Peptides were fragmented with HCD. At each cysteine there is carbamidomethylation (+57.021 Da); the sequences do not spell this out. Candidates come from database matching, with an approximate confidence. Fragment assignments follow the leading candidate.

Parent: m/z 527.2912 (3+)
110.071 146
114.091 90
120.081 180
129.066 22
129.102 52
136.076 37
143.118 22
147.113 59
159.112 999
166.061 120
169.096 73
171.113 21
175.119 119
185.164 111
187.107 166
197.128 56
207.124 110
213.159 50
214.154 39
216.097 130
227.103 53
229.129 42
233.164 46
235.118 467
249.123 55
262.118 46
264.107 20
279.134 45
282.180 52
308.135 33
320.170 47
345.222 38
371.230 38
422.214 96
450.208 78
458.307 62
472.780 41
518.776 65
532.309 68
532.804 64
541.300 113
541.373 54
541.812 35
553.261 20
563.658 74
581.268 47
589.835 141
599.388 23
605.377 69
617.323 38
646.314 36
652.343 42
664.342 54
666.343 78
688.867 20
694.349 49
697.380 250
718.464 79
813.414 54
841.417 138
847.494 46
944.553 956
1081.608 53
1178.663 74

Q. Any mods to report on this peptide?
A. None to report.

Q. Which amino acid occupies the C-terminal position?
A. R = arginine.

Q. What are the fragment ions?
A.
y(1) +R: 175.119
y(3) +VA: 345.222
y(4) +L: 458.307
y(5) +F: 605.377
y(6) +I: 718.464
y(7) +E: 847.494
y(8) +P: 944.553
y(8)++: 472.780
y(9) +H: 1081.608
y(10) +P: 1178.663
y(10)++: 589.835
y(12)++ +TN: 697.380
b(2) +SV: 187.107
y(2)-NH3: 229.129
y(9)-H2O++: 532.309
y(12)-NH3++: 688.867
b(2)-H2O: 169.096
a(2): 159.112
VA-CO internal: 143.118
VA internal: 171.113
LV-CO internal: 185.164
PH-CO internal: 207.124
LV internal: 213.159
TN internal: 216.097
PE internal: 227.103
PH internal: 235.118
TNPH internal: 450.208
Imm-H: 110.071
Imm-F: 120.081

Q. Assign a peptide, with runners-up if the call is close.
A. SVTNPHPEIFLVAR
Confidence in the match: confident